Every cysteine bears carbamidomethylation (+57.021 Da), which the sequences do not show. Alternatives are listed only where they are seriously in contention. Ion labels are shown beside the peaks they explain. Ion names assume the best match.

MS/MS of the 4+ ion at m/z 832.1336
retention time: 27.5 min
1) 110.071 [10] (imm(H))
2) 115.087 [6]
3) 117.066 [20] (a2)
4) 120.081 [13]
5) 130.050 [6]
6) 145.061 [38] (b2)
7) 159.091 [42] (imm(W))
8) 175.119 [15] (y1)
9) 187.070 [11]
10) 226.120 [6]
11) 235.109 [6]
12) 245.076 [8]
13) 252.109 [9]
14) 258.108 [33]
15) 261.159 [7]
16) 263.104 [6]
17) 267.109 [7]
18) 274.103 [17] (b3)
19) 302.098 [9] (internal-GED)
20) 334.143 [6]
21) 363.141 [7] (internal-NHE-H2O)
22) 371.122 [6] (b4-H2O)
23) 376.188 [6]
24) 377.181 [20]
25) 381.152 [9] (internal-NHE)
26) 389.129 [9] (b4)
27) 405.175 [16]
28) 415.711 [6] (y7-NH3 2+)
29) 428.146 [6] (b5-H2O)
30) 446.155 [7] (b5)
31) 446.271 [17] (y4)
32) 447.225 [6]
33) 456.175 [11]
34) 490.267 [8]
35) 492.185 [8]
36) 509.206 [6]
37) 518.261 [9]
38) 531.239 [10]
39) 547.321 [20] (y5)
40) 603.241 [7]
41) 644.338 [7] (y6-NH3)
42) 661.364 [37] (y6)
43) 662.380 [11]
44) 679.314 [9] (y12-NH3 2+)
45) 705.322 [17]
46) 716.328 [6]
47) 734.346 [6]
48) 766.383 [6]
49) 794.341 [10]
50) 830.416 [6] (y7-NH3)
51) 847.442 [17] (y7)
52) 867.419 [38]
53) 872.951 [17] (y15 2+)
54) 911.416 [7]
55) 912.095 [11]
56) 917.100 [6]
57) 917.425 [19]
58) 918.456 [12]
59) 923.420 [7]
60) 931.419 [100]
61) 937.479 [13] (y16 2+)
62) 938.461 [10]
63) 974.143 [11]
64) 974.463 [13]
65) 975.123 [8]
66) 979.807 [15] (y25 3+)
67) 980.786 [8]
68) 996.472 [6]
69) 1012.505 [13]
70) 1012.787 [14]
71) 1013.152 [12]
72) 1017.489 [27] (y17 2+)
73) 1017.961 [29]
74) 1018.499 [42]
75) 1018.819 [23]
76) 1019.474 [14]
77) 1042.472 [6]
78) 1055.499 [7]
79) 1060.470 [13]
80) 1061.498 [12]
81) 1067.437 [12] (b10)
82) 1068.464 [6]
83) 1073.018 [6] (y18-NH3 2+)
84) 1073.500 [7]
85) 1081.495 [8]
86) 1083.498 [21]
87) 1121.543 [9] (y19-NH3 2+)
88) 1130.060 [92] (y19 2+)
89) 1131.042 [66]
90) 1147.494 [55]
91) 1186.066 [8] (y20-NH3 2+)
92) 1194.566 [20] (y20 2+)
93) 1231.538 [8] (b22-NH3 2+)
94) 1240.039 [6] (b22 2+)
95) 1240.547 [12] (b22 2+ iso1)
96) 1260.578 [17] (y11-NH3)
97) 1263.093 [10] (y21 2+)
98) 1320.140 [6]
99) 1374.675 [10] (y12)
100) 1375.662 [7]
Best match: SGEDGIQNHEPQCETIRPEETAWNTGTLR (firm)
Modified residues: only the fixed ones
Formula: C137H213N43O52S
Intensity explained: 40%
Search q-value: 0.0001
Protein match: Protein PHTF2 (PHTF2, Q8N3S3)
Residues: 288-316
Protein's organism: Homo sapiens
Neutral mass: 3324.505 Da
Order not fixed by the main ion series: S1-G2, I6-N8, P11-Q12, T15-R17, P18-A22, G26-L28
Another precursor seems to contribute: AADFLSEPEGGPEM[Oxidation]AK, 2+, precursor 832.88. Ions: 258.108 b3; 405.175 b4; 518.261 b5; 705.322 y7; 931.419 y9; 1147.494 y11

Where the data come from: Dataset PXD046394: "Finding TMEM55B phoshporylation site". Origin (species): Homo sapiens. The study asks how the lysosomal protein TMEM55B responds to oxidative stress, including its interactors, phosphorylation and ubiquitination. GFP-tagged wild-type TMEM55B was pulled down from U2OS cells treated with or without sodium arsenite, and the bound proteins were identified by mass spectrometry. The sample: strain: U2OS; material: cells; genotype: TMEM55B wild type-GFP expression (adenovirus); extract: GFP pull-down, gel band, chymotrypsin digest. Precursors were fragmented using HCD; instrument: Orbitrap Fusion Lumos.